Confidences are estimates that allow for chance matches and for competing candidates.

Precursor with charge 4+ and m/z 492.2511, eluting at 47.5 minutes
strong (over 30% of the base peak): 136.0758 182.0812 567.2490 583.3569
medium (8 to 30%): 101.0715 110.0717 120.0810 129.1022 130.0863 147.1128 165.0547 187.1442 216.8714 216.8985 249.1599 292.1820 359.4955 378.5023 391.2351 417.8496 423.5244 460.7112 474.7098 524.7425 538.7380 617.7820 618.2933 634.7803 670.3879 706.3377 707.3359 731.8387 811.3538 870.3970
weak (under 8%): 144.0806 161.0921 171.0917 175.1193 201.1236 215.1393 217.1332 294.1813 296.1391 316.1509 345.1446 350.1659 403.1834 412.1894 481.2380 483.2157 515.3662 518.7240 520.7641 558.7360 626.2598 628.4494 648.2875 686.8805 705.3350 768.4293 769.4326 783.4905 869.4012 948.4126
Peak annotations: [(147.1128, "y1"), (294.1813, "y2"), (391.2351, "y3"), (618.2933, "y17+++"), (129.1022, "y1-H2O"), (130.0863, "y1-NH3"), (481.2380, "b5-H2O"), (110.0717, "imm(H)"), (120.0810, "imm(F)")]
Proposed peptide: LPSNSRPAHNSADLDPFK (60%) or anything else (40%)

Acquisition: The material is from Mus musculus. Experimental condition: strain: C57BL/10J; extract: SDS lysate, MED FASP LysC and trypsin digest. Protease for the digest: trypsin. Recorded with HCD fragmentation (instrument: Q Exactive HF).